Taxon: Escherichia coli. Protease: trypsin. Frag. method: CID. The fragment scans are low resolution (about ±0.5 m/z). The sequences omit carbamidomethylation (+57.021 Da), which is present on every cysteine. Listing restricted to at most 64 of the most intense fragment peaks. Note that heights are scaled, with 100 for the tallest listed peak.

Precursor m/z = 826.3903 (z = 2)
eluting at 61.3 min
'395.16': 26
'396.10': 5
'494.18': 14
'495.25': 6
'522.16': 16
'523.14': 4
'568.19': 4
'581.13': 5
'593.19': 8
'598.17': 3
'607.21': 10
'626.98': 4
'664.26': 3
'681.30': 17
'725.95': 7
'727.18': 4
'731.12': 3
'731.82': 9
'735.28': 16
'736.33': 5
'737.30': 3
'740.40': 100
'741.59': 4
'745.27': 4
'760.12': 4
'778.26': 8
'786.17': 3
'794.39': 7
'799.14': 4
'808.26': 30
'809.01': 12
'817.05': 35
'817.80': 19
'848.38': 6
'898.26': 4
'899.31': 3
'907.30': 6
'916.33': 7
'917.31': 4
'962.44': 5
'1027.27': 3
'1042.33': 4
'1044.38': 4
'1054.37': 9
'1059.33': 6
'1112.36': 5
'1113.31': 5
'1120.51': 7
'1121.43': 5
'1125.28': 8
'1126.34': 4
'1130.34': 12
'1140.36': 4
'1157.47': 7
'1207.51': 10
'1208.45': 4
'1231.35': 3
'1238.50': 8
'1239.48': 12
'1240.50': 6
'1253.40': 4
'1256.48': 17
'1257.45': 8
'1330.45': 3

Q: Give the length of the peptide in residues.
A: 15 residues.

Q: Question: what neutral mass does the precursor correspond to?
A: By the relation M = (m/z − 1.00728) × 2, M is 1650.766 Da.

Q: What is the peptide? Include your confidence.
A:
- ATPEQAFENAATVM(+15.99)R (99%)

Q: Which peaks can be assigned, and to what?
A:
m/z 522.16: y4
m/z 523.14: y4 isotope
m/z 581.13: b6-NH3
m/z 593.19: y5
m/z 598.17: b6
m/z 664.26: y6
m/z 740.40: y13 2+
m/z 745.27: b7
m/z 778.26: y7
m/z 817.05: p-H2O 2+
m/z 907.30: y8
m/z 1042.33: b10-NH3
m/z 1054.37: y9
m/z 1059.33: b10
m/z 1112.36: b11-H2O
m/z 1113.31: b11-NH3
m/z 1125.28: y10
m/z 1126.34: y10 isotope
m/z 1130.34: b11
m/z 1231.35: b12
m/z 1253.40: y11
m/z 1330.45: b13

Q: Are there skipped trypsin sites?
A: It has none.